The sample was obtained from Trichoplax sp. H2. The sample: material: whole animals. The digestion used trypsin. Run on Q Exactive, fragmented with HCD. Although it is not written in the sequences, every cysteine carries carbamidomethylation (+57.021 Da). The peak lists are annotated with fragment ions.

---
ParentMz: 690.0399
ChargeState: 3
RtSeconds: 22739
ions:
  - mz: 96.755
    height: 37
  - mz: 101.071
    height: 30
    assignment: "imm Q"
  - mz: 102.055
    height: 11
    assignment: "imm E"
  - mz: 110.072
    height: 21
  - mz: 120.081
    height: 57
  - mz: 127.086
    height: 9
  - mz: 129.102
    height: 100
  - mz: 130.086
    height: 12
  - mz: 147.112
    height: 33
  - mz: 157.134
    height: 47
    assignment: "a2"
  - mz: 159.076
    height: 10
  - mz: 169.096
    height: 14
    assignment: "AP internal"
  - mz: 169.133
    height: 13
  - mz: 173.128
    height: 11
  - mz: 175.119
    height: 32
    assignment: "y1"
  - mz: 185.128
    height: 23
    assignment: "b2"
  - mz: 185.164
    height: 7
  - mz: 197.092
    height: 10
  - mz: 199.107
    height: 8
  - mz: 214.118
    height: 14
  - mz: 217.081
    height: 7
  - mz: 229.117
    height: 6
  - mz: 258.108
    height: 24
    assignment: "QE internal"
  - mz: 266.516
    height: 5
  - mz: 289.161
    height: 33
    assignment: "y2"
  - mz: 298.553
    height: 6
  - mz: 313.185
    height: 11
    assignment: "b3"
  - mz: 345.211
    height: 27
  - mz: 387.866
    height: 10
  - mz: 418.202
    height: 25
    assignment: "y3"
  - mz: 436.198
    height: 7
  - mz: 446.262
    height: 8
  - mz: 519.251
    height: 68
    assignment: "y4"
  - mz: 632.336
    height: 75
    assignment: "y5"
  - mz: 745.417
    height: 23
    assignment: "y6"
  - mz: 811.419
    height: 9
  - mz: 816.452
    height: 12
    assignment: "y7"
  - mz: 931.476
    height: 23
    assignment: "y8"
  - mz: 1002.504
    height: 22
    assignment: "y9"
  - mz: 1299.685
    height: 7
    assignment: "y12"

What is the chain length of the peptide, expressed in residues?
Length: 20 residues.

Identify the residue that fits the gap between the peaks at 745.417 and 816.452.
The distance between the peaks is 71.035, which fits the residue mass of alanine (A), 71.037.

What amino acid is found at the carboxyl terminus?
Residue: arginine (R).

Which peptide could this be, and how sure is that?
ALQEGAKAPSLADALLTENR (prob. 99%)

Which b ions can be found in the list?
b2 and b3.

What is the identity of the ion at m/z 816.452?
The peak at m/z 816.452 is y7: the last 7 residues (ALLTENR), charge 1+.

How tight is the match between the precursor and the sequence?
Calculation gives m/z 690.0393, hence an error of +0.9 ppm.